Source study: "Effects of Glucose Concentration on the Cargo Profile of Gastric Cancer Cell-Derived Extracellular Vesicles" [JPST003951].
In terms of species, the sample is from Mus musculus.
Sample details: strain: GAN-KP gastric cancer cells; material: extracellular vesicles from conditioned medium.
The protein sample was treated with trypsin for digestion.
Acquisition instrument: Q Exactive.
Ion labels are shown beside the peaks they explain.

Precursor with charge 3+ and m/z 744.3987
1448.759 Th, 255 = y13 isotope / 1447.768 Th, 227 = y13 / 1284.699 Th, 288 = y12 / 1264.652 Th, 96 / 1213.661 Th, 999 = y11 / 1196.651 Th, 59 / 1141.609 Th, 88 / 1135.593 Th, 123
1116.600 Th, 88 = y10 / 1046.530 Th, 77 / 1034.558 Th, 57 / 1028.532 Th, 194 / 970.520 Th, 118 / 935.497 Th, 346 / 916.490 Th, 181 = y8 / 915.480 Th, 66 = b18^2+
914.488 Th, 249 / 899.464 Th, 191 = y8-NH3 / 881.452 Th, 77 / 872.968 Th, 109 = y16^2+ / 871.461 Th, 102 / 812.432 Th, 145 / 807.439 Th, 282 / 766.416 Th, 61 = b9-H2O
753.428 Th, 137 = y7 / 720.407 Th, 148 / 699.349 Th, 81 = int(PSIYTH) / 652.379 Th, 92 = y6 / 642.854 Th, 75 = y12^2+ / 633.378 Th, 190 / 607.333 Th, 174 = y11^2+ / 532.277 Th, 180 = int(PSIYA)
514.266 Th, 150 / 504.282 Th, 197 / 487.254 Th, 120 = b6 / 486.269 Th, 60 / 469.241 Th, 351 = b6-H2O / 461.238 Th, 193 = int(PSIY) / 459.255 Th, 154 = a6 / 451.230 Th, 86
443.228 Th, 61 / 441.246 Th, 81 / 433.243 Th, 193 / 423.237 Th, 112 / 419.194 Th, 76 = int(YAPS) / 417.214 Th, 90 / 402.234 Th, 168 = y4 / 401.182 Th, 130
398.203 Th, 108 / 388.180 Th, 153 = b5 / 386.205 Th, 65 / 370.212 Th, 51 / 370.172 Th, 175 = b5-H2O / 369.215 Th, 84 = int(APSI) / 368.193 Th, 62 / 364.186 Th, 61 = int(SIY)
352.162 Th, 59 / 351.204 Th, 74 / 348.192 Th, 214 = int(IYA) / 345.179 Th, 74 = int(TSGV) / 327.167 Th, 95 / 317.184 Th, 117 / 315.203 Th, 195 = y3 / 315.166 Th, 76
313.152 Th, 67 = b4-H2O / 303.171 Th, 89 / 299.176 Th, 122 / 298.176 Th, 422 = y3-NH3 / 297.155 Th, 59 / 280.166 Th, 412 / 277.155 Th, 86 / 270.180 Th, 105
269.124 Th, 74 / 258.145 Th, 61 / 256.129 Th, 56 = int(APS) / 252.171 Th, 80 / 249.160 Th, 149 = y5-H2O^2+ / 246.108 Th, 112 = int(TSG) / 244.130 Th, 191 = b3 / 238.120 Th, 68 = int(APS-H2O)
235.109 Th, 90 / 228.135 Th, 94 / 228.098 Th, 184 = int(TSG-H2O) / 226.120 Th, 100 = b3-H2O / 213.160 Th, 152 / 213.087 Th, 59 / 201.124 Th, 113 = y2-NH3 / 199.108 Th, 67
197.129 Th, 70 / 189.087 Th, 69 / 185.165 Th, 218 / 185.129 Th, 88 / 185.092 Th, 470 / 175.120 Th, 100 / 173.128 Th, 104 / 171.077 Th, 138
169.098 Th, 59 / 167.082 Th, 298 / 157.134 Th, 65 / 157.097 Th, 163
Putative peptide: AATSGVPSIYAPSIYTHLSPAK
Reliability: very strong, 99%
Alternatives: none
Mods: none
Chemical formula: C102H159N25O31
Error: +4.9 ppm
Explained intensity: 47%
Bonds covered: 12 of 21
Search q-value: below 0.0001
From protein: Lipolysis-stimulated lipoprotein receptor (Lsr, Q99KG5)
Species: Mus musculus
Residues whose order the peaks leave open: A1-T3, S4-G5, P7-I9, S13-I14, H17-L18, P20-K22